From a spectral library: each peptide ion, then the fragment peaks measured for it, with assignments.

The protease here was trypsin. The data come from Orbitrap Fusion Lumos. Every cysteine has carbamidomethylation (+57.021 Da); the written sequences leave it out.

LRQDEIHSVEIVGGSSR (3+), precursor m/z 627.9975
175.119 (11.2) = y1
249.159 (31.9)
277.155 (9.6)
402.235 (10.5)
463.226 (20.6) = y5
506.275 (19.5)
513.278 (5.3) = b4
562.291 (32.7) = y6
621.302 (15.1)
642.321 (35.1) = b5
675.379 (19.0) = y7
688.363 (4.6)
727.411 (9.0) = a6
749.362 (38.2)
755.405 (46.2) = b6
804.421 (32.7) = y8
859.409 (8.2)
864.471 (16.4) = a7
877.421 (23.1)
892.459 (35.4) = b7
903.482 (20.5) = y9
933.484 (5.8)
934.443 (4.8)
960.464 (5.0)
961.467 (38.2)
978.467 (100.0)
979.495 (34.3) = b8
990.520 (36.9) = y10
1032.559 (9.3)
1060.552 (15.2) = b9-H2O
1123.521 (4.9)
1126.419 (7.7)
1141.535 (12.0)
1142.520 (10.2)
1189.595 (9.8) = b10-H2O
1207.606 (44.4) = b10
1210.596 (8.7)
1236.598 (6.0)
1253.682 (10.8)
1863.943 (27.0)
ID confidence: firm, 99%